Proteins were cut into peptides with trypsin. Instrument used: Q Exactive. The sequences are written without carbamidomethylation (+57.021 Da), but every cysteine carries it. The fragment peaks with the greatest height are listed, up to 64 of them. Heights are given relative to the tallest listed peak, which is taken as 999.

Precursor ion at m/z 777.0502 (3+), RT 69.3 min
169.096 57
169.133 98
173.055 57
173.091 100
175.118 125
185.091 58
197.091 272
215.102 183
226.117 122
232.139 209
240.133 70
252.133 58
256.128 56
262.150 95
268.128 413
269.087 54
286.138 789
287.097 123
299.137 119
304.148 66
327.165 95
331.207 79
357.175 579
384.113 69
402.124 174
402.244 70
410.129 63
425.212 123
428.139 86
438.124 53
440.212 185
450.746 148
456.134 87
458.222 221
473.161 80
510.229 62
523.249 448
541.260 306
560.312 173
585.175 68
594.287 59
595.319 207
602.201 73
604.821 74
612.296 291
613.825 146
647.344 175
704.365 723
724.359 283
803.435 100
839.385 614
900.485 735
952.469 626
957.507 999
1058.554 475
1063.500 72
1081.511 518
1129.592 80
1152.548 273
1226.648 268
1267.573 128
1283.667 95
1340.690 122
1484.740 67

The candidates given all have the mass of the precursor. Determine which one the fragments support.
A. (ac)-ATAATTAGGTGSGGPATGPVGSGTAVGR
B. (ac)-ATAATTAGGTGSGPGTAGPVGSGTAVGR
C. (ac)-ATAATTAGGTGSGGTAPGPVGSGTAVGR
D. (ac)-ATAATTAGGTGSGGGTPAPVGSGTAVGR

Choice A ((ac)-ATAATTAGGTGSGGPATGPVGSGTAVGR).

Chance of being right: 0.99
Annotated peaks:
| m/z | ion |
|---|---|
| 169.096 | internal PA |
| 173.091 | internal TA |
| 175.118 | y1 |
| 197.091 | b2-H2O |
| 215.102 | b2 |
| 226.117 | internal GPA |
| 232.139 | y2 |
| 256.128 | internal TGP |
| 268.128 | b3-H2O |
| 286.138 | b3 |
| 327.165 | internal GPAT |
| 331.207 | y3 |
| 357.175 | b4 |
| 402.244 | y4 |
| 440.212 | b5-H2O |
| 450.746 | y10++ |
| 458.222 | b5 |
| 541.260 | b6-H2O |
| 560.312 | y6 |
| 604.821 | y14-H2O++ |
| 612.296 | b7-H2O |
| 613.825 | y14++ |
| 647.344 | y7 |
| 704.365 | y8 |
| 803.435 | y9 |
| 900.485 | y10 |
| 957.507 | y11 |
| 1058.554 | y12 |
| 1129.592 | y13 |
| 1226.648 | y14 |
| 1283.667 | y15 |
| 1340.690 | y16 |
| 1484.740 | y18 |